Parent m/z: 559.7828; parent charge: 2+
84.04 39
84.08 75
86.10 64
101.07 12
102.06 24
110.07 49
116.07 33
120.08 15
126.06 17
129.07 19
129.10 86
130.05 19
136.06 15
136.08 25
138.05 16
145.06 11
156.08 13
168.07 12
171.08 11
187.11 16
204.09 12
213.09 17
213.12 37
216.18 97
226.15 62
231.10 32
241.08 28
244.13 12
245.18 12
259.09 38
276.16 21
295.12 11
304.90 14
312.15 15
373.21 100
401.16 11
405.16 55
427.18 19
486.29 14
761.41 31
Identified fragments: 84.04 [imm(E-H2O)], 84.08 [imm(K-NH3)], 86.10 [imm(L/I)], 102.06 [a1], 130.05 [y1-H2O], 231.10 [a2], 241.08 [b2-H2O], 259.09 [b2], 276.16 [y2], 373.21 [y3], 427.18 [b4-H2O], 486.29 [y4], 761.41 [y7]
Call: EEVSSTLPKE (high, 99%)
Formula: C47H79N11O20
Precursor error: +0.7 ppm
Intensity explained: 42%
Bonds covered: 5 of 9
From protein: Uncharacterized protein (HERILL_LOCUS142, A0A7R8YKT0)
Measured neutral mass: 1117.551 Da
Order taken from the database: S4-T6, K9-E10

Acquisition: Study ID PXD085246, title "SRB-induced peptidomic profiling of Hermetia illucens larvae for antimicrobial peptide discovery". Species of origin: Hermetia illucens. Sample details: material: whole larvae; time: fifth-instar larvae, 24 h after challenge; treatment: untreated control; extract: 8 M urea lysate, ultrafiltration filtrate (peptides). No protease was used to prepare these peptides. MS/MS on Q Exactive HF-X, fragmentation by HCD.